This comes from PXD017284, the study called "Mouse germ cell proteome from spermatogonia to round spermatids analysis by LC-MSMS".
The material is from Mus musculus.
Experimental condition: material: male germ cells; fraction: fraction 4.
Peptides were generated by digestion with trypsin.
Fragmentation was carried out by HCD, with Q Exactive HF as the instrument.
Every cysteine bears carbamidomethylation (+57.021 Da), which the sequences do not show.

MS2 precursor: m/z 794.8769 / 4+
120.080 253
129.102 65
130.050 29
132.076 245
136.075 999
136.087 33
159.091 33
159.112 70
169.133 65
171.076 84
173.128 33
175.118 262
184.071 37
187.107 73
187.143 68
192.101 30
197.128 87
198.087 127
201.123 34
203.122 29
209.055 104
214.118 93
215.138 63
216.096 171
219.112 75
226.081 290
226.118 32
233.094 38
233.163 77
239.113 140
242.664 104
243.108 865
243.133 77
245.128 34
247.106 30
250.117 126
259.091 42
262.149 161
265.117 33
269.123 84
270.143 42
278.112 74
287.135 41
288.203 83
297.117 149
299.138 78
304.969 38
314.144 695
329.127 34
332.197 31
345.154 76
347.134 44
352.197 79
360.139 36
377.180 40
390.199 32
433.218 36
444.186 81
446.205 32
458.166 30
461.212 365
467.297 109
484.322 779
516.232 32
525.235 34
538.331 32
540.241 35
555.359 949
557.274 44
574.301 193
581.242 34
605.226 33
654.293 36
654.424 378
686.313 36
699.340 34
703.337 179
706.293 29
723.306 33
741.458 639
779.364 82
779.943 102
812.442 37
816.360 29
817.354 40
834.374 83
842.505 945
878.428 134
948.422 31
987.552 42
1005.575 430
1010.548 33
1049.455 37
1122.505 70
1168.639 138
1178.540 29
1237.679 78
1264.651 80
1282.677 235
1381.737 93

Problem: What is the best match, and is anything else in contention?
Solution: NQAFIEMNTEEAANTMVNYYTSVAPVLR (99%)

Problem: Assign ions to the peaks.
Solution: 175.118 y1; 288.203 y2; 484.322 y4; 242.664 y4^2; 555.359 y5; 654.424 y6; 741.458 y7; 842.505 y8; 1005.575 y9; 1168.639 y10; 1282.677 y11; 1381.737 y12; 243.108 b2; 314.144 b3; 461.212 b4; 574.301 b5; 703.337 b6; 834.374 b7; 948.422 b8; 1049.455 b9; 467.297 y4-NH3; 538.331 y5-NH3; 987.552 y9-H2O; 1264.651 y11-H2O; 226.081 b2-NH3; 297.117 b3-NH3; 444.186 b4-NH3; 557.274 b5-NH3; 686.313 b6-NH3; 816.360 b7-H2O; 817.354 b7-NH3; 433.218 a4; 159.112 SV-CO internal; 169.133 PV-CO internal; 187.107 SV internal; 197.128 PV internal; 198.087 NT-H2O internal; 214.118 VN internal; 215.138 IE-CO internal; 216.096 NT internal; 219.112 AF internal; 233.094 TM internal; 243.133 IE internal; 247.106 YT-H2O internal; 250.117 NY-CO internal; 259.091 EE internal; 265.117 YT internal; 269.123 ANT-H2O internal; 278.112 NY internal; 287.135 ANT internal; 329.127 MNT-H2O internal; 332.197 AFI internal; 345.154 MVN internal; 347.134 MNT internal; 360.139 TEE internal; 377.180 VNY internal; 390.199 FIE internal; 446.205 NTMV internal; 540.241 VNYY internal; 120.080 F immonium; 136.075 Y immonium

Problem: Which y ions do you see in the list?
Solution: y1, y2, y4, y5, y6, y7, y8, y9, y10, y11 and y12.

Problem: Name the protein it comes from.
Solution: Polypyrimidine tract-binding protein 1 (Ptbp1, P17225), residues 94 to 121.

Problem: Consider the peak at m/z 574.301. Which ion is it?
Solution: m/z 574.301 is identified as b5, representing the first 5 residues (NQAFI), charge 1+.